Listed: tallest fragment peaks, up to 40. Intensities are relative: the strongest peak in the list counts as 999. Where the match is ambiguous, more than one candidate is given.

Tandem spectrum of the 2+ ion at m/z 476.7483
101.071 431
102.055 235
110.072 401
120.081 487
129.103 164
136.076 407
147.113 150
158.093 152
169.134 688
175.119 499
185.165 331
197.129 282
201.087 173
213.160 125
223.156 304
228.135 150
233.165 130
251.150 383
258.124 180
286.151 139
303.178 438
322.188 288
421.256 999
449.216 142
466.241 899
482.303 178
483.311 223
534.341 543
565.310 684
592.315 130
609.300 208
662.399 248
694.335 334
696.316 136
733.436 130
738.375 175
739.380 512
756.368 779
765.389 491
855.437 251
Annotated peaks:
102.055: Imm-E
120.081: Imm-F
158.093: y1-17
169.134: a2
175.119: y1
197.129: b2
322.188: y2
609.300: y5
756.368: y6
855.437: y7
First choice: PVFSEAFR
P(correct): 99%
Chemical formula: C45H65N11O12; Error: +0.7 ppm; Intensity explained: 28%; Bonds covered: 5 of 7; Species: Gallus gallus; Neutral mass: 951.482 Da; Stretches of unproven order: S4-A6

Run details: Protein digestion was performed with trypsin. Tandem mass spectra were obtained on Q Exactive by means of HCD fragmentation.